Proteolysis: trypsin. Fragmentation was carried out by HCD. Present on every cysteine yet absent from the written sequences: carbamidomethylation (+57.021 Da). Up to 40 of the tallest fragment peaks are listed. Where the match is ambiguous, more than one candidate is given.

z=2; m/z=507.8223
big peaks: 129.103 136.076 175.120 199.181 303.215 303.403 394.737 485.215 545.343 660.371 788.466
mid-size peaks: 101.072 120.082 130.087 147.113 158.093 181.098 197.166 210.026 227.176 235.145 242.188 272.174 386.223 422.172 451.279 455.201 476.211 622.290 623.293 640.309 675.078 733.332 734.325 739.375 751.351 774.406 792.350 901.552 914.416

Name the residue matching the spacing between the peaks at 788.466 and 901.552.
The residue mass of leucine or isoleucine (L/I) is 113.084, which matches the gap of 113.086.

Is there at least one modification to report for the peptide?
Negative.

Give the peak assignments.
| m/z | ion |
|---|---|
| 158.09 | y1-NH3 |
| 175.12 | y1 |
| 199.18 | a2 |
| 227.18 | b2 |
| 242.19 | int. LK |
| 303.22 | y2 |
| 386.22 | y6-NH3^2+ |
| 394.74 | y6^2+ |
| 451.28 | y7^2+ |
| 545.34 | y4 |
| 660.37 | y5 |
| 788.47 | y6 |
| 901.55 | y7 |

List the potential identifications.
LLKDLEKR (confident, 99%)

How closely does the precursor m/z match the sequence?
The deviation from the calculated m/z of 507.8189 is +6.6 ppm.